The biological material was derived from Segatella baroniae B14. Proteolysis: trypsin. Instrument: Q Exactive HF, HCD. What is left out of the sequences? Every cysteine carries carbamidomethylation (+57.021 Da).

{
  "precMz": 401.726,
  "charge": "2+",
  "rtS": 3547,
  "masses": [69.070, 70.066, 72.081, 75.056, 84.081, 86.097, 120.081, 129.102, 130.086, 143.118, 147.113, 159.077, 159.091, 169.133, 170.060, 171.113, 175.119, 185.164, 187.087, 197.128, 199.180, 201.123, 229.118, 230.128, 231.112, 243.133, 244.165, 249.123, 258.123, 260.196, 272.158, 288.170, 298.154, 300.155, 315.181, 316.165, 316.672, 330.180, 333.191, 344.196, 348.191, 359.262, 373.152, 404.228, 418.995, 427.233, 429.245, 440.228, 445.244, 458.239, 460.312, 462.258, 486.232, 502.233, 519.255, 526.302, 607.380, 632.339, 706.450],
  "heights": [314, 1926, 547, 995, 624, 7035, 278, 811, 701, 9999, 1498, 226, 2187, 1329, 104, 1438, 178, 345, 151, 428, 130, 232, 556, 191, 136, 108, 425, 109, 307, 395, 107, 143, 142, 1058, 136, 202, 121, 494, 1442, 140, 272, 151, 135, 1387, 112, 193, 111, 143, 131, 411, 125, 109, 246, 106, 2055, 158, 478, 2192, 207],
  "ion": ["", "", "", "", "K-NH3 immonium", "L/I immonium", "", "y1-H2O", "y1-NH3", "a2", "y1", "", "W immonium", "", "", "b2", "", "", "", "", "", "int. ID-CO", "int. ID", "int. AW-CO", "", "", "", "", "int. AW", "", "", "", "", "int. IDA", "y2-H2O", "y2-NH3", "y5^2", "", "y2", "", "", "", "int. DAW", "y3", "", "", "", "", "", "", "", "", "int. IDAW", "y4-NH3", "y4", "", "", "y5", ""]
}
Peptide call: GIIDAWK
Conf.: very strong
Calculated monoisotopic mass: 801.4385 Da | Bond coverage: 5 of 6 | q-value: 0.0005 | Protein: Triosephosphate isomerase (tpiA_2, D8DVS6) | Protein's organism: Segatella baroniae | Observed mass: 801.437 Da | Stretches of unproven order: G1-I2